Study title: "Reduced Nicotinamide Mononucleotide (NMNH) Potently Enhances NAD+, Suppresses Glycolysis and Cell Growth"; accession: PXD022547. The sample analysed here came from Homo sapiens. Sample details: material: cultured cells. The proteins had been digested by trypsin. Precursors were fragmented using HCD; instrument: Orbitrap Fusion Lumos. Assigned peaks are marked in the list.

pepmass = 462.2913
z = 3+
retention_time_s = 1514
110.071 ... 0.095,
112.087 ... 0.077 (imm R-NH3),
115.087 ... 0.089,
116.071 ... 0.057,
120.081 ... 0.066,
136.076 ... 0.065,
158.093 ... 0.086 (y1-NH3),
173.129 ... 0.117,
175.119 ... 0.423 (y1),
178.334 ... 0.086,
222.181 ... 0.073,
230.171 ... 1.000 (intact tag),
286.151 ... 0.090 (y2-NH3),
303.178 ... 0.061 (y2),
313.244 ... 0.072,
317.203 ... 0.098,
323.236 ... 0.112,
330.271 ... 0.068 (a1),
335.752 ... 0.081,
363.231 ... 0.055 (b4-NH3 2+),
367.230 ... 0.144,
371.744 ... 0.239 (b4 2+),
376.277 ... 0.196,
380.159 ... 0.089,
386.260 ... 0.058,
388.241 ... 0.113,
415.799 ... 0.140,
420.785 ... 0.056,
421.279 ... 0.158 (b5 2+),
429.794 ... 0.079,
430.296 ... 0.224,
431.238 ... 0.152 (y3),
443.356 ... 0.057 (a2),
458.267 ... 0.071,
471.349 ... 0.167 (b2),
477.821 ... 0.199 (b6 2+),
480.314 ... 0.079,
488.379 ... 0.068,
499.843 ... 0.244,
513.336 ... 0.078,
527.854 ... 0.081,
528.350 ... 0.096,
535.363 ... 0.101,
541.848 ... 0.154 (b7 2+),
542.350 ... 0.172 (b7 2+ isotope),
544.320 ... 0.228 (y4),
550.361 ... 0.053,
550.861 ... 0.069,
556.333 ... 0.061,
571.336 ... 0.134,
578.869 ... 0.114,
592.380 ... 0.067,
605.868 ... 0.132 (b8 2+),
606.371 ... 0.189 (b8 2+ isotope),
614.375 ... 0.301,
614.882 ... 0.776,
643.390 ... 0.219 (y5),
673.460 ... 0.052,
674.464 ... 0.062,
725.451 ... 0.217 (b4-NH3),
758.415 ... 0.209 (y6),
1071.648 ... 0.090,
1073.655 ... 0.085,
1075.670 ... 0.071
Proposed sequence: [TMT6plex]-KLRDVLQQR
Reliability: highly likely
Runners-up: K[TMT6plex]LRDVLQQR (less likely)
Same sequence; the site is what is uncertain.
Theoretical neutral mass: 1383.8513 Da
Bonds covered: 7 of 8
From protein: Heat shock protein 75 kDa, mitochondrial (TRAP1, Q12931)
Protein's organism: Homo sapiens
Measured neutral mass: 1383.852 Da